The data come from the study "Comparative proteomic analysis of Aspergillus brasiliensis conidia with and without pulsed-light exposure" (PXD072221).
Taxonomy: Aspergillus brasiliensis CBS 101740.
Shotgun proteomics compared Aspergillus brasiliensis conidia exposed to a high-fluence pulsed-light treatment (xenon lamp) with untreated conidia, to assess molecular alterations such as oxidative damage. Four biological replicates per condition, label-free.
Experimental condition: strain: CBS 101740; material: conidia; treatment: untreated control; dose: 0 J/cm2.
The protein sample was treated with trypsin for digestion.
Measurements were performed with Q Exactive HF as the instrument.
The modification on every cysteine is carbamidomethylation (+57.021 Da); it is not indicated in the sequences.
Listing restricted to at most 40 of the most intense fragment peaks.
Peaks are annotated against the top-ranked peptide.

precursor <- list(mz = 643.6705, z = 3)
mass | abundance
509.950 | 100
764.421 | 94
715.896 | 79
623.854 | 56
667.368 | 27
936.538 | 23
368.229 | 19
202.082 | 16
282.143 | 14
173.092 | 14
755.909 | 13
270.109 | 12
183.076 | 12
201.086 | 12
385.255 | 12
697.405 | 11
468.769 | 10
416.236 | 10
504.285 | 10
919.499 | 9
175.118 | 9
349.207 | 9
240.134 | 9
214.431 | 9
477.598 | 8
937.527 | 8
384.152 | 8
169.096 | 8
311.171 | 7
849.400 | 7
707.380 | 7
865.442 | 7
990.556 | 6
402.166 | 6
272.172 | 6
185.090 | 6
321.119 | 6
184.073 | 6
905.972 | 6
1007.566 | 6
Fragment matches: int. PA 169.096 | a2 173.092 | y1 175.118 | b2-H2O 183.076 | int. SN-H2O 184.073 | int. PS 185.090 | b2 201.086 | int. SN 202.082 | int. PAA 240.134 | b3-H2O 270.109 | y2 272.172 | int. PPS 282.143 | int. PAAA 311.171 | y6^2+ 349.207 | b4-H2O 384.152 | b4 402.166 | y9^2+ 468.769 | y10^2+ 504.285 | y13^2+ 623.854 | y14^2+ 667.368 | y6 697.405 | y15-NH3^2+ 707.380 | y15^2+ 715.896 | y16-NH3^2+ 755.909 | y16^2+ 764.421 | y9-NH3 919.499 | y9 936.538 | y10-NH3 990.556 | y10 1007.566
Candidate: EASNPPSPAAAPAAPATRPR [confident]
Mods: none; Elemental formula: C82H133N27O27; Calculated mass: 1927.9864 Da; Precursor error: +1.7 ppm; Explained intensity: 73%; Bonds covered: 10 of 19; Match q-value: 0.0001; Protein: RRM domain-containing protein (ASPBRDRAFT_59357, A0A1L9U5H6); Location: 297-316; Protein's organism: Aspergillus brasiliensis; Precursor neutral mass: 1927.990 Da; Order not shown by the fragments: E1-A2, S3-N4, P8-A10, P12-A14, P15-R18